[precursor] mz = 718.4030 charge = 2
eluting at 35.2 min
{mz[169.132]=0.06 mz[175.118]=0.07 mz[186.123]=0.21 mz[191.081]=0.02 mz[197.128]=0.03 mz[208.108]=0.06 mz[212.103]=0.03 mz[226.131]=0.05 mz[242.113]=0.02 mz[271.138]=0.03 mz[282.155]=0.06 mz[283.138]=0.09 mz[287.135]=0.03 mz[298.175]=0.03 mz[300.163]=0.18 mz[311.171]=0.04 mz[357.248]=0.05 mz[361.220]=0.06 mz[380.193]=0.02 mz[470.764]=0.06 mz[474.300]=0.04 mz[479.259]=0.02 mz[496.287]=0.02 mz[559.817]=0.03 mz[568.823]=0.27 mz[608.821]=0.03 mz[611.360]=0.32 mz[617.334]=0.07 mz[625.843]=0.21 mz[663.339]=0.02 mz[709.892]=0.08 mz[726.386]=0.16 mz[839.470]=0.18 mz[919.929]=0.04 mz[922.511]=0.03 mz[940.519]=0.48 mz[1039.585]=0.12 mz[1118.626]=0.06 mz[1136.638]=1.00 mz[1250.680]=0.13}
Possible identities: {"GKNPVTLDHLSVR": "confident, 99%"}
Mass error: -2.0 ppm
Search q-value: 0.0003
Protein match: Small nuclear ribonucleoprotein SmD1b (SMD1B, Q9SY09)
Precursor neutral mass: 1434.791 Da
Order taken from the database: G1-K2, S11-V12
Annotation:
| m/z | ion |
|---|---|
| 169.132 | internal PV-CO |
| 175.118 | y_1 |
| 186.123 | b_2 |
| 197.128 | internal PV |
| 212.103 | internal NP |
| 282.155 | b_3-H2O |
| 283.138 | b_3-NH3 |
| 298.175 | internal PVT |
| 300.163 | b_3 |
| 311.171 | internal NPV |
| 361.220 | y_3 |
| 380.193 | b_4-NH3 |
| 470.764 | y_8 2+ |
| 474.300 | y_4 |
| 479.259 | b_5-NH3 |
| 496.287 | b_5 |
| 559.817 | y_10-H2O 2+ |
| 568.823 | y_10 2+ |
| 611.360 | y_5 |
| 617.334 | y_11-NH3 2+ |
| 625.843 | y_11 2+ |
| 663.339 | internal PVTLDH |
| 709.892 | p-NH3 2+ |
| 726.386 | y_6 |
| 839.470 | y_7 |
| 922.511 | y_8-H2O |
| 940.519 | y_8 |
| 1039.585 | y_9 |
| 1118.626 | y_10-H2O |
| 1136.638 | y_10 |
| 1250.680 | y_11 |

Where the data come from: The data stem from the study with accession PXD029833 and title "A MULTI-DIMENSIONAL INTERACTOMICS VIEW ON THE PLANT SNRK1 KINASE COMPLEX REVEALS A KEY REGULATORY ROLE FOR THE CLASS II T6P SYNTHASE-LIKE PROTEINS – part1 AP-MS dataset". The sample analysed here came from Arabidopsis thaliana. The proteins had been digested by trypsin.